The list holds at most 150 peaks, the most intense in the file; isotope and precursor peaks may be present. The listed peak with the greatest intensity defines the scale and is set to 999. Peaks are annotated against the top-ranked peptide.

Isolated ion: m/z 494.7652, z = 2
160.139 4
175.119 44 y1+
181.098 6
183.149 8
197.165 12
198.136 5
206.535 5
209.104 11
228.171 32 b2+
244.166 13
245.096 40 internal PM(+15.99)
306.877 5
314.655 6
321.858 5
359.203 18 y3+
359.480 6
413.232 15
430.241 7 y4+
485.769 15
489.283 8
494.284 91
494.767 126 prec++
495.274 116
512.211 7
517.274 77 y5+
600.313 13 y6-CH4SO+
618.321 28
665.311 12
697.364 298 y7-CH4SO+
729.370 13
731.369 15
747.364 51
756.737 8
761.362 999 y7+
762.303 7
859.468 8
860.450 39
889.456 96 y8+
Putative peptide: VKPM(+15.99)SAPSR
ID confidence: 0.98
PTMs: oxidation on M4
Chemical formula: C41H73N13O13S
Calculated monoisotopic mass: 987.5172 Da
Precursor mass error: -1.3 ppm
Matched intensity: 77%
Bond coverage: 6 of 8
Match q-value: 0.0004
Protein match: Microtubule-associated protein 4 (Map4, P27546)
Position in protein: 862-870
Protein's organism: Mus musculus
Measured neutral mass: 987.516 Da
Stretches of unproven order: P3-M4, P7-S8

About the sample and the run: In terms of species, the sample is from Mus musculus. The sample: material: RNA pull-down eluate from differentiated neuronal cell lysate; extract: desthiobiotinylated RNA affinity purification. Enzyme used for proteolysis: trypsin. For these measurements the instrument was Q Exactive HF. These are deconvoluted peaks, so an ion of higher charge, the precursor included, can appear at its 1+ m/z.